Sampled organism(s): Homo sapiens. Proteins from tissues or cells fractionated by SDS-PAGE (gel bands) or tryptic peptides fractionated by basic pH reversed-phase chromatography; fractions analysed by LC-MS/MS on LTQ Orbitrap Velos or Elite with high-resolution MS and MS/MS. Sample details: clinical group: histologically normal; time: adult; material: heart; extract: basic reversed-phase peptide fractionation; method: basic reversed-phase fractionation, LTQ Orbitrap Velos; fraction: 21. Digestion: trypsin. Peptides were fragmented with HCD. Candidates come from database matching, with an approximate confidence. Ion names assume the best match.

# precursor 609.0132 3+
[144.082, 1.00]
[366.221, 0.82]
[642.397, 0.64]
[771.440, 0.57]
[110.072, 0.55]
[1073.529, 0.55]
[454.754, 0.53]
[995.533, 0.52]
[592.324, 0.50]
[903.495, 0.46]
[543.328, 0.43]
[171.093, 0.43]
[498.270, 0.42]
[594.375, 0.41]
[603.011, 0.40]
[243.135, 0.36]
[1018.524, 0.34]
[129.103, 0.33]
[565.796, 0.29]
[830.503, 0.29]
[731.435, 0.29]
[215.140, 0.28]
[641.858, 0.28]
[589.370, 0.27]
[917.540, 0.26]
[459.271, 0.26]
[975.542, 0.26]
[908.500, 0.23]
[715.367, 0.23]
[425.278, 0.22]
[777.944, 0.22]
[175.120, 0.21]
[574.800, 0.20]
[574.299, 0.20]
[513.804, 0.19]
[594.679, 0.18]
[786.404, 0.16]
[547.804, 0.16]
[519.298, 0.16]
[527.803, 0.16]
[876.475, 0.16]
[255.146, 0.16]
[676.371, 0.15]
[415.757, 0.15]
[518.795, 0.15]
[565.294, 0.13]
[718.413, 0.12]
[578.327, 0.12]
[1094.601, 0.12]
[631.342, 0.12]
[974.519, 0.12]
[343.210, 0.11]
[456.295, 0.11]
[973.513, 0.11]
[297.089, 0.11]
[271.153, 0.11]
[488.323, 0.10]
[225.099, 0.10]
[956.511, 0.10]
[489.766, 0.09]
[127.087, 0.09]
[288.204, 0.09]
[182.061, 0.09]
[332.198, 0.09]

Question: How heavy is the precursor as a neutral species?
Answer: (m/z − 1.00728) × 3 = 1824.018 Da.

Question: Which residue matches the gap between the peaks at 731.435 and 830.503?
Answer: With a residue mass of 99.068, valine (V) matches the gap of 99.068.

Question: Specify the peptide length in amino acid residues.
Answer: 16 residues long.

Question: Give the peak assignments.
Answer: y1 175.120, y3 343.210, y4 456.295, y5 543.328, y6 642.397, y7 771.440, y8 908.500, y8^2 454.754, y9 995.533, y9^2 498.270, y10 1094.601, y10^2 547.804, y14^2 777.944, b2 271.153, b5 594.375, b6 731.435, b6^2 366.221, b7 830.503, b7^2 415.757, b8 917.540, b8^2 459.271, b9^2 527.803, b10^2 592.324, b11^2 641.858, y2-NH3 255.146, b9-H2O^2 518.795, b12-H2O^2 676.371, precursor-H2O^3 603.011, SH internal 225.099, imm H 110.072, b9-H2O^2 M+1 519.298

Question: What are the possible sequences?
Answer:
1) (+43.01)-ARPILHVSHEVSIAPR | confident

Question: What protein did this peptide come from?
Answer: Integrin alpha-7 (ITGA7, Q13683), residues 515 to 530.

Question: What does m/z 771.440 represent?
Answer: m/z 771.440 is due to y7, that is, the last 7 residues (EVSIAPR), charge 1+.